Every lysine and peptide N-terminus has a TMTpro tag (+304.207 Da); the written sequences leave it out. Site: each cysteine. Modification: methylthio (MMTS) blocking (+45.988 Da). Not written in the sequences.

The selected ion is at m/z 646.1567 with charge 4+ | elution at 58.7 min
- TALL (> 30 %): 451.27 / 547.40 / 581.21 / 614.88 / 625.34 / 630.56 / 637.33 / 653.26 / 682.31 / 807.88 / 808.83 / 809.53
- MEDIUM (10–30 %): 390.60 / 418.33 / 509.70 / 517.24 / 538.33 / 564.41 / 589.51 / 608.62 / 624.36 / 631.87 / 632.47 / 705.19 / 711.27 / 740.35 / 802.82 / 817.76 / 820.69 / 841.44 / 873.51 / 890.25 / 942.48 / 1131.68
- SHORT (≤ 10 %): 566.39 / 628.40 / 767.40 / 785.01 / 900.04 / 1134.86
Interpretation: KKPLFITTDSSK (firm)
Mods: only the fixed ones
Formula: C94[13C]28H205N19[15N]8O31
Mass error: -0.8 ppm
Intensity explained: 44%
Bond coverage: 6 of 11
Protein match: Lysine-specific demethylase 3B (KDM3B, Q7LBC6)
Taxon: Homo sapiens
Fragment ions:
451.27: y_1
538.33: y_2
625.34: y_3
740.35: y_4
841.44: y_5
942.48: y_6
820.69: b_6^2+
547.40: b_6^3+
581.21: b_7^3+
614.88: b_8^3+
653.26: b_9^3+
682.31: b_10^3+
711.27: b_11^3+

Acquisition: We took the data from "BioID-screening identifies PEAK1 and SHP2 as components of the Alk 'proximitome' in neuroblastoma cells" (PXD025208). Sample: Homo sapiens. Sample conditions: strain: neuroblastoma cell line expressing inducible ALK-BirA*; material: cells; extract: streptavidin pull-down of biotinylated proteins. Proteins were proteolysed with trypsin. Note that the data were acquired on Orbitrap Fusion Lumos with CID fragmentation. Fragment tolerance: 0.5 m/z.